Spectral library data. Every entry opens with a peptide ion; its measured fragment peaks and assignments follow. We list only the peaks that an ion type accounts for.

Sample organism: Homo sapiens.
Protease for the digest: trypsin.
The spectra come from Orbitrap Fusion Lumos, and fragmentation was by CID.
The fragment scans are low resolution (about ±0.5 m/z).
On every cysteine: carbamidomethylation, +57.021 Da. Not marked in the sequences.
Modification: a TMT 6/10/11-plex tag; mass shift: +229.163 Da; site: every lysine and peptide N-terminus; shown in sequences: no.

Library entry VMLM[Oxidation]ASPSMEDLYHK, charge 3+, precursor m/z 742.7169
{257.22, 24} = y2^2
{376.29, 54} = y1
{513.41, 100} = y2
{573.43, 17} = b3
{674.97, 47} = y9^2
{676.47, 60} = y3
{718.46, 17} = y10^2
{720.58, 19} = b4
{789.55, 16} = y4
{791.47, 22} = b5
{878.51, 85} = b6
{879.50, 17} = b6 isotope
{904.62, 21} = y5
{926.16, 32} = b14^2
{940.52, 22} = y14-H2O^2
{949.73, 22} = y14^2
{1348.72, 15} = y9
{1437.74, 24} = b11
Probability: 85%
Lower-ranked matches: VM[Oxidation]LMASPSMEDLYHK - 10%

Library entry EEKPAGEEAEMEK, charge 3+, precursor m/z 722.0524
{359.29, 8} = b1
{376.32, 20} = y1
{423.27, 16} = b3^2
{488.35, 17} = b2
{505.40, 22} = y2
{507.48, 14} = b5^2
{535.88, 10} = b6^2
{600.45, 47} = b7^2
{636.44, 39} = y3
{664.98, 69} = b8^2
{700.55, 42} = b9^2
{716.19, 9} = precursor-H2O^3
{765.15, 100} = b10^2
{830.61, 23} = b11^2
{836.51, 34} = y5
{839.13, 27} = y11^2
{845.55, 11} = b3
{895.01, 43} = b12^2
{903.69, 23} = y12^2
{965.59, 17} = y6
{1151.66, 11} = y8
{1319.78, 21} = y10
Probability: 99%

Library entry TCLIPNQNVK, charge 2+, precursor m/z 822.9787
{376.31, 26} = y1
{491.33, 12} = b2
{576.39, 12} = a3
{604.41, 46} = b3
{689.49, 10} = a4
{717.54, 87} = y4 or b4
{814.82, 38} = precursor-NH3^2
{928.61, 100} = y6
{1041.71, 12} = y7
Probability: 98%

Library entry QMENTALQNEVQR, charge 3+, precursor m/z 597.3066
{303.24, 18} = y2
{387.35, 12} = y6^2
{402.27, 26} = y3
{443.81, 100} = y7^2
{452.79, 53} = b6^2
{509.30, 55} = b7^2
{531.42, 21} = y4
{564.41, 12} = b8-H2O^2
{573.43, 11} = b8^2
{630.40, 11} = b9^2
{645.37, 52} = y5
{695.01, 59} = b10^2
{732.41, 9} = b4
{744.46, 35} = b11^2
{756.44, 14} = y6-NH3
{773.43, 59} = y6
{808.48, 10} = b12^2
{833.47, 11} = b5
{886.51, 38} = y7
{904.53, 63} = b6
{1017.63, 19} = b7
Probability: 99%